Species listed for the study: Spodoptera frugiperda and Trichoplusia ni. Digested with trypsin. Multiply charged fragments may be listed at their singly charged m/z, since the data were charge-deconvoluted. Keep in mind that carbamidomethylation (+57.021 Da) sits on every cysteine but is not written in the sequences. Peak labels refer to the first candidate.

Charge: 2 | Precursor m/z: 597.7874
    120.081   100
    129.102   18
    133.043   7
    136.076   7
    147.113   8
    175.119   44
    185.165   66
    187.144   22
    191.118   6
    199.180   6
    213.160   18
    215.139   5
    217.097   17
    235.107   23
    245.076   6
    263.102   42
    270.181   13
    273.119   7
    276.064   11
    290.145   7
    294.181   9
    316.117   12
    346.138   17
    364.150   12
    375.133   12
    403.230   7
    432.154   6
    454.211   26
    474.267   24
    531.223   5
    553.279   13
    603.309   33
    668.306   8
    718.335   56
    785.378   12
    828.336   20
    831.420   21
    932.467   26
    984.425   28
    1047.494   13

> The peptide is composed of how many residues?
10 amino acid residues.

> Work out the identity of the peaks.
immonium F (120.081) | y1 (175.119) | int TL-CO (187.144) | int TL (215.139) | a2 (235.107) | int DE (245.076) | b2 (263.102) | y2-NH3 (273.119) | y2 (290.145) | b3-H2O (346.138) | b3 (364.150) | y3 (403.230) | y4 (474.267) | y5 (603.309) | y6 (718.335) | y7 (831.420) | y8 (932.467) | y9 (1047.494)

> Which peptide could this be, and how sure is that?
FDTLDEAIDR
Chance of being right: 99%

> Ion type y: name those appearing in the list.
y1, y2, y3, y4, y5, y6, y7, y8 and y9.

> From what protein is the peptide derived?
SFRICE_015281 (SFRICE_015281, A0A2H1VZJ0, Spodoptera frugiperda), residues 397 to 406 (not unique: other genes encoding it, 2).